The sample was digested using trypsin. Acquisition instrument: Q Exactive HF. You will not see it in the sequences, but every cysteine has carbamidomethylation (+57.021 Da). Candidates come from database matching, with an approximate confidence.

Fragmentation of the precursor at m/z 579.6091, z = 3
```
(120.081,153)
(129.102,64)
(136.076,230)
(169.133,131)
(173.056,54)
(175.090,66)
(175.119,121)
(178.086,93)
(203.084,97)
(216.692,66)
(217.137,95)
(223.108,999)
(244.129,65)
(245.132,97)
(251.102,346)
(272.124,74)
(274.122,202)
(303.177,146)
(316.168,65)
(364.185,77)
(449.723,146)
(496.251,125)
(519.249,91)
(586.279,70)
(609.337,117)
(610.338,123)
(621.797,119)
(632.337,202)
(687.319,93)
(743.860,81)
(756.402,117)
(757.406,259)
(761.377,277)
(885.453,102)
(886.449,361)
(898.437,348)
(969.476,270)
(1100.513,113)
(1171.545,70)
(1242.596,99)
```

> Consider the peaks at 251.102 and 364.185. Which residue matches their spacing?
Measured gap 113.083 versus residue mass 113.084: a match to leucine or isoleucine (L/I).

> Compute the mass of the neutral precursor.
Mass (neutral) 1735.805 Da, computed as (m/z − 1.00728) × 3.

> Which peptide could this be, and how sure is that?
1. SYLMAAMAHELSEQR [secure]

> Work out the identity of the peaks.
223.11 a2
898.44 y7
251.10 b2
761.38 y6
969.48 y8
136.08 imm. Y
632.34 y5
274.12 internal MAA
303.18 y2
449.72 y7++
175.12 y1
621.80 y11++
1100.51 y9
1242.60 y11
203.08 internal MA
245.13 internal LM
217.14 internal LM-CO
687.32 y12++
519.25 y4
743.86 y13++
364.19 b3
586.28 y10++
1171.55 y10
175.09 internal MA-CO
316.17 internal LMA
Probable co-eluting peptide: DGVEFLSYAR, charge 2, m/z 578.79; its peaks: b2 173.06, b3 272.12, y4 496.25, y5 609.34, y6 756.40